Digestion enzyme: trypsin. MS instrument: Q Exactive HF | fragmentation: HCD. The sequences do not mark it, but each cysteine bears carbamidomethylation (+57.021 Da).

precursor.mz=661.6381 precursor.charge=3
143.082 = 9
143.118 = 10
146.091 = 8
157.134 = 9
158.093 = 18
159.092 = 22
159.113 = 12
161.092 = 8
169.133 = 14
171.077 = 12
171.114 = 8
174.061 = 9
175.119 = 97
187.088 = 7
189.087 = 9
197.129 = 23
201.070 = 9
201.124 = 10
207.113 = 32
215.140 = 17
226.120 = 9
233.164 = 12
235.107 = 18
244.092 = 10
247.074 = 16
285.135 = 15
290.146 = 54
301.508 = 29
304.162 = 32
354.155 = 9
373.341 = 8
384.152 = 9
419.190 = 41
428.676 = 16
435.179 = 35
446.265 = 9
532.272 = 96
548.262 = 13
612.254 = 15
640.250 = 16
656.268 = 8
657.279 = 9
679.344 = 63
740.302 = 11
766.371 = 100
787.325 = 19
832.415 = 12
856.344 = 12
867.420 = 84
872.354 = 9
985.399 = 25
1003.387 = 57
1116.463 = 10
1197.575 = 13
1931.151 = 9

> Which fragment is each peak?
ion	m/z
y1 +R	175.119
y2 +D	290.146
y3 +E	419.190
y4 +L	532.272
y5 +F	679.344
y6 +S	766.371
y7 +T	867.420
b2 +MD	247.074
b5 +QQH	640.250
b6 +F	787.325
b8 +SE	1003.387
b9 +I	1116.463
y1-17	158.093
b7-18	856.344
b7-18(2+)	428.676
a5	612.254
internal-TS-28	161.092
internal-TS-18	171.077
internal-TS	189.087
internal-IT-18	197.129
internal-FS-28	207.113
internal-IT	215.140
internal-FS	235.107
internal-DQ	244.092
internal-HF	285.135

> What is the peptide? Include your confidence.
1) MDQQHFSEITSFLEDR	99%

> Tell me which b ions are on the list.
b2, b5, b6, b8 and b9.

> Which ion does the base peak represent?
m/z 766.371, ion y6, the last 6 residues (SFLEDR), charge 1+.

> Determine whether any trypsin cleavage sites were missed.
Missed sites: 0.

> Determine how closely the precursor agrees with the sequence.
Using the theoretical m/z of 661.6353, one obtains an error of +4.3 ppm.